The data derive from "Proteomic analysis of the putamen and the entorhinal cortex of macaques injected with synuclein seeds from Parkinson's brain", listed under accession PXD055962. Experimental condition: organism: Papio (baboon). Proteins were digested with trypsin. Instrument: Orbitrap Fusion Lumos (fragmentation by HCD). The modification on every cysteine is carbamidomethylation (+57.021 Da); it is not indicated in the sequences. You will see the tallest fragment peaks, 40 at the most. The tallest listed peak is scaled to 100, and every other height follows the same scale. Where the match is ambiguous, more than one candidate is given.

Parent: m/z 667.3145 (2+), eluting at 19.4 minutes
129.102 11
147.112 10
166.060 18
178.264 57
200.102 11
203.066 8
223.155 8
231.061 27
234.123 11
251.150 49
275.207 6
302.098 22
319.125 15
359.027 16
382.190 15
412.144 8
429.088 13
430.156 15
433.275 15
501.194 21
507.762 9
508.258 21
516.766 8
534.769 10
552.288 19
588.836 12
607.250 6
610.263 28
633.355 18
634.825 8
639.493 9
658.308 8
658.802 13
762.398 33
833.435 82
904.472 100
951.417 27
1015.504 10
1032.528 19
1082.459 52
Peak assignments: y1-H2O = 129.102, y1 = 147.112, internal-AQ = 200.102, a2 = 203.066, b2 = 231.061, y2 = 275.207, b3 = 302.098, b4-H2O = 412.144, b4 = 430.156, y4 = 433.275, b5 = 501.194, y10-H2O²⁺ = 507.762, y10-NH3²⁺ = 508.258, y10²⁺ = 516.766, y11²⁺ = 552.288, y6 = 633.355, prec-H2O²⁺ = 658.308, prec-NH3²⁺ = 658.802, y7 = 762.398, y8 = 833.435, y9 = 904.472, y10-NH3 = 1015.504, y10 = 1032.528
Peptide call: DDAQAAEAEASKK
Assignment confidence: 0.99
Modifications: none
Molecular formula: C53H88N16O24
Share of listed intensity explained: 58%
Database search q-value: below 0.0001
From protein: Neuromodulin (GAP43, A0A8I5N5I7)
Residues: 92-104
Precursor neutral mass: 1332.614 Da
Stretches of unproven order: A8-E9, A10-S11